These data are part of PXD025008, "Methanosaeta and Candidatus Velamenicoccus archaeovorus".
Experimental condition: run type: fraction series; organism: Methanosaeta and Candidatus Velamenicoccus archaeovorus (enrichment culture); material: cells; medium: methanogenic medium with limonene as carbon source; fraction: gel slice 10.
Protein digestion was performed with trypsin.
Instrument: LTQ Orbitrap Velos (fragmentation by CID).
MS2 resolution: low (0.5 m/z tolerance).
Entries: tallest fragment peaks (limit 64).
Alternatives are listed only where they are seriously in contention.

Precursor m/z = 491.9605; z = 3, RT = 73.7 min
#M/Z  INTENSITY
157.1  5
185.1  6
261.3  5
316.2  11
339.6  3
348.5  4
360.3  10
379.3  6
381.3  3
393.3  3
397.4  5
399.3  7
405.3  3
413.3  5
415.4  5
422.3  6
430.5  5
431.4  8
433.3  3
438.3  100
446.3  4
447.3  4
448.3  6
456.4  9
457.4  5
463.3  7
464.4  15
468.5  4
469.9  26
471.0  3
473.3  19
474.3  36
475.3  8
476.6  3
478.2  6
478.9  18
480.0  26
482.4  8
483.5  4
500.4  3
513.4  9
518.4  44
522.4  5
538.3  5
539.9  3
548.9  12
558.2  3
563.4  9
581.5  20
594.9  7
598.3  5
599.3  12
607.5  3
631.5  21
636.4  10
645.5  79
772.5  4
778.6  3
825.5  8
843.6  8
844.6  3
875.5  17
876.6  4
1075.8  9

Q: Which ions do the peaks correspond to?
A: 261.3 y3 +GGK; 360.3 y4 +V; 431.4 y5 +A; 518.4 y6 +S; 631.5 y7 +L; 316.2 y7^2; 778.6 y8 +F; 875.5 y9 +P; 438.3 y9^2; 1075.8 y11 +TV; 538.3 y11^2; 594.9 y12^2 +I; 645.5 y13^2 +T; 185.1 b2 +AI; 399.3 b4 +TI; 599.3 b6 +TV; 843.6 b8 +PF; 422.3 b8^2; 522.4 b10^2 +LS; 607.5 b12^2 +AV; 482.4 b5-H2O; 581.5 b6-H2O; 825.5 b8-H2O; 469.9 b9-H2O^2; 513.4 b10-H2O^2; 548.9 b11-H2O^2; 478.9 b9^2 or y10-H2O^2; 844.6 b8 isotope; 876.6 y9 isotope

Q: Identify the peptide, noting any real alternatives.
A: AITITVPFLSAVGGK (0.99)

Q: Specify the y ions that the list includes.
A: y3, y4, y5, y6, y7, y8, y9, y11, y12 and y13.

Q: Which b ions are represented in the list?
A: b2, b4, b6, b8, b10 and b12.

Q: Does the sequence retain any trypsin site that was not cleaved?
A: Missed cleavages: none.